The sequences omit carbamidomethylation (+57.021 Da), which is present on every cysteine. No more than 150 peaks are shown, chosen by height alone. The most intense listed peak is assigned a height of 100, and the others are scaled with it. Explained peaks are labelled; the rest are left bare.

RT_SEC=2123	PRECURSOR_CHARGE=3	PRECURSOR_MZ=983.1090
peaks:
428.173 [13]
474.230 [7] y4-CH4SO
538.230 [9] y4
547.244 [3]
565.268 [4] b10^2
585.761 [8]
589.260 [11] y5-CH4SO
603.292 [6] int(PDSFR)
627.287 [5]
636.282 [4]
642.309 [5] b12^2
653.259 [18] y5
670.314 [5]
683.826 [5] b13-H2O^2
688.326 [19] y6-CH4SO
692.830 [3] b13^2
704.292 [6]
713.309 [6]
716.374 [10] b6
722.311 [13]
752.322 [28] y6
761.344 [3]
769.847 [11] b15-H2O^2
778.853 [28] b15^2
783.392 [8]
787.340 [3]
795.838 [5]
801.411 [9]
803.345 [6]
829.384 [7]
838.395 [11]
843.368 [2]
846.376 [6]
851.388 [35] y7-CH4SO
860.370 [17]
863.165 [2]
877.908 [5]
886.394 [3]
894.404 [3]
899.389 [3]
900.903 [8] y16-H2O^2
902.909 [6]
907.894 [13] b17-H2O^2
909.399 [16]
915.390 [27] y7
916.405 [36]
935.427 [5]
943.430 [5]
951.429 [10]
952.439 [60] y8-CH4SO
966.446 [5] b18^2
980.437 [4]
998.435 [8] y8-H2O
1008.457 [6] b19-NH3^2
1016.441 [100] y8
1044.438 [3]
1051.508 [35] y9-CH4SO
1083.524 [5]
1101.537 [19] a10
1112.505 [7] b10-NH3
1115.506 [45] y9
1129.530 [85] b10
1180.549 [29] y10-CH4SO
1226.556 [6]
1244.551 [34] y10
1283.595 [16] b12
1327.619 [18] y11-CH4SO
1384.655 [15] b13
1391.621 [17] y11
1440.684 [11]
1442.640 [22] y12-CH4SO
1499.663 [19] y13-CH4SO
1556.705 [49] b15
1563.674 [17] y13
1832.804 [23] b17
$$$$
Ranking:
1. LPDSFRPS[Formyl]SNPGTGDFEVTYVDDTM[Oxidation]R: 40%
2. LPDSFRPSS[Formyl]NPGTGDFEVTYVDDTM[Oxidation]R: 40%
3. none of these: 20%
These differ only in where the modification sits.

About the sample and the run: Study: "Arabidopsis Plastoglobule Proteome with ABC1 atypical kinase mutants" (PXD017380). Biological source: Arabidopsis thaliana. The sample: strain: Col-0; time: 2.5 weeks growth; medium: soil, 16 hour photoperiod. Enzyme used for proteolysis: trypsin. Instrument of acquisition: Q Exactive.